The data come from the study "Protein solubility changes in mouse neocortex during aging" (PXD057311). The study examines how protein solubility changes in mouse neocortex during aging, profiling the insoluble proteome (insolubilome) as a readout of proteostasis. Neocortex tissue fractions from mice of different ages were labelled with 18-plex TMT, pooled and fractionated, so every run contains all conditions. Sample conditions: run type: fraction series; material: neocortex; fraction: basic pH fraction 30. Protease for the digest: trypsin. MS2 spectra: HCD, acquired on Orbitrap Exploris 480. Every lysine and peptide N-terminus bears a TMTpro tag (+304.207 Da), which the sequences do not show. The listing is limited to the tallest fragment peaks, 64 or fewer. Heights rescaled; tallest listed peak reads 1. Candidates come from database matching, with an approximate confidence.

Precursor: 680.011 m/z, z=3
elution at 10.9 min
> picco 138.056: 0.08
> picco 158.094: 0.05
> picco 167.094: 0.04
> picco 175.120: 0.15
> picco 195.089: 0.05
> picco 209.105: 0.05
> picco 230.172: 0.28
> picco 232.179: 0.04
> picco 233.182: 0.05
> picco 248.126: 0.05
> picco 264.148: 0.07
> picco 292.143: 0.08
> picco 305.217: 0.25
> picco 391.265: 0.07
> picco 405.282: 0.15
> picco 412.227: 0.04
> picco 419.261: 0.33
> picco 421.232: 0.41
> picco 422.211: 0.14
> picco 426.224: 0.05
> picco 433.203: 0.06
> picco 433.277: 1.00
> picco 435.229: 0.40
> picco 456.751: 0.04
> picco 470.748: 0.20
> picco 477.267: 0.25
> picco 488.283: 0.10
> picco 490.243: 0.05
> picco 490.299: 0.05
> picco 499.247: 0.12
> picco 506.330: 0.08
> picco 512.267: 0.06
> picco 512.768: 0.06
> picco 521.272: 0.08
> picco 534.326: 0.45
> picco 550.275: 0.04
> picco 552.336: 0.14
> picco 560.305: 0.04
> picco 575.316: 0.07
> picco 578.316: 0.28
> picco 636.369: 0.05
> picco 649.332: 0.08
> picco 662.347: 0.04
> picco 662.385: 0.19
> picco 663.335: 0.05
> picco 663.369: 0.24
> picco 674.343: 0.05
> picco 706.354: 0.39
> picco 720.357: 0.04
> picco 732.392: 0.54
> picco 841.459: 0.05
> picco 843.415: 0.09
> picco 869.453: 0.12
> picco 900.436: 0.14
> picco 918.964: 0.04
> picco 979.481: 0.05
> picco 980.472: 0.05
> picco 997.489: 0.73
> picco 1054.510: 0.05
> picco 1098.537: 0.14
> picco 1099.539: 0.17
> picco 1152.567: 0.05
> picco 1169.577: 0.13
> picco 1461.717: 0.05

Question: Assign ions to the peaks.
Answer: 175.120 y1 +R; 521.272 y5; 649.332 y7 +GA; 706.354 y8 +G; 843.415 y9 +H; 422.211 y9 2+; 900.436 y10 +G; 997.489 y11 +P; 499.247 y11 2+; 1098.537 y12 +T; 1169.577 y13 +A; 477.267 b2 +GD; 578.316 b3 +T; 732.392 b5 +PG; 869.453 b6 +H; 435.229 b6 2+; 470.748 b7 2+ +A; 158.094 y1-NH3; 979.481 y11-H2O; 980.472 y11-NH3; 490.243 y11-H2O 2+; 560.305 b3-H2O; 426.224 b6-H2O 2+; 512.267 b8-H2O 2+; 841.459 a6; 167.094 internal-GH-CO; 195.089 internal-GH; 209.105 internal-HA; 292.143 internal-PGH; 305.217 whole tag; 512.768 b8-H2O 2+ M+1; 1099.539 y12 M+1

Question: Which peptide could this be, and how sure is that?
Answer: GDTPGHATPGHGGATSSAR (prob. 99%)

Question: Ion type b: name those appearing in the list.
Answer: b2, b3, b5, b6 and b7.

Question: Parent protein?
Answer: Splicing factor 3B subunit 1 (Sf3b1, Q99NB9), residues 271 to 289.

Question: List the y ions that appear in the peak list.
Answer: y1, y5, y7, y8, y9, y10, y11, y12 and y13.